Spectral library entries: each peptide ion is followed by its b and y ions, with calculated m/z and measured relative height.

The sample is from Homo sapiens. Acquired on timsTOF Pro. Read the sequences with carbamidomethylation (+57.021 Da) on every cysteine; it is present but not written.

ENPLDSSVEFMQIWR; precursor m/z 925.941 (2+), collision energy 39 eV
BEGIN PEAKS
244.093, 694 b2
361.198, 739 y2
454.230, 324 b4
474.282, 1000 y3
656.289, 739 b6
733.381, 667 y5
842.389, 504 b8
880.450, 739 y6
971.432, 514 b9
1009.492, 559 y7
1108.561, 595 y8
1195.593, 406 y9
1282.625, 541 y10
1377.599, 522 b12
1397.652, 487 y11
END PEAKS

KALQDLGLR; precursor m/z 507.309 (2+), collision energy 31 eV
BEGIN PEAKS
288.203, 123 y2
345.224, 176 y3
441.282, 104 b4
458.309, 152 y4
556.309, 158 b5
573.336, 262 y5
669.393, 127 b6
701.394, 351 y6
726.414, 98 b7
814.478, 1000 y7
839.499, 40 b8
885.515, 339 y8
END PEAKS

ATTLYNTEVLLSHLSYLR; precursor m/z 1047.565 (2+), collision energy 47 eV
BEGIN PEAKS
538.298, 198 y4
651.382, 821 y5
765.378, 198 b7
875.473, 1000 y7
894.420, 802 b8
988.557, 396 y8
1101.641, 481 y9
END PEAKS

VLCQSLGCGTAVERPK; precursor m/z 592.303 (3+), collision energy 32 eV
BEGIN PEAKS
314.692, 559 y5²⁺
373.190, 275 b3
400.735, 588 y7²⁺
501.249, 521 b4
529.309, 365 y4
537.772, 1000 y10²⁺
588.281, 398 b5
594.314, 237 y11²⁺
628.378, 545 y5
637.830, 531 y12²⁺
699.415, 313 y6
701.859, 446 y13²⁺
766.371, 218 b14²⁺
781.874, 938 y14²⁺
800.462, 270 y7
838.416, 389 y15²⁺
857.484, 625 y8
1017.515, 375 y9
1074.536, 697 y10
1187.620, 270 y11
1274.652, 313 y12
1402.711, 299 y13
END PEAKS

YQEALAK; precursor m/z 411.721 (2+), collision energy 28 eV
BEGIN PEAKS
218.150, 475 y2
292.129, 580 b2
331.234, 1000 y3
402.271, 635 y4
421.172, 603 b3
492.209, 173 b4
531.314, 562 y5
659.372, 835 y6
END PEAKS

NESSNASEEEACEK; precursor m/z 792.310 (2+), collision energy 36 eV
BEGIN PEAKS
418.157, 469 b4
436.186, 231 y3
507.223, 497 y4
532.200, 623 b5
603.237, 482 b6
636.266, 888 y5
690.269, 560 b7
765.308, 461 y6
894.351, 1000 y7
981.383, 566 y8
1052.420, 539 y9
1077.397, 545 b10
1148.434, 385 b11
1166.463, 427 y10
1253.495, 203 y11
1340.527, 350 y12
END PEAKS

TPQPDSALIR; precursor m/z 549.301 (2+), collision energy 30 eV
BEGIN PEAKS
327.166, 147 b3
401.287, 194 y3
472.324, 82 y4
539.246, 72 b5
559.356, 186 y5
674.383, 260 y6
697.315, 101 b7
771.436, 1000 y7
899.495, 78 y8
996.547, 50 y9
END PEAKS

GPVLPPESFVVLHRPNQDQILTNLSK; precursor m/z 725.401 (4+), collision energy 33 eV
BEGIN PEAKS
234.145, 925 y2
254.150, 592 b3
367.234, 800 b4
562.320, 592 y5
777.414, 542 b8
813.462, 1000 b15²⁺
832.447, 833 y14²⁺
870.483, 792 b16²⁺
916.546, 183 y8
938.524, 692 y16²⁺
988.058, 608 y17²⁺
1061.592, 833 y18²⁺
1218.156, 542 y21²⁺
1219.663, 542 b22²⁺
END PEAKS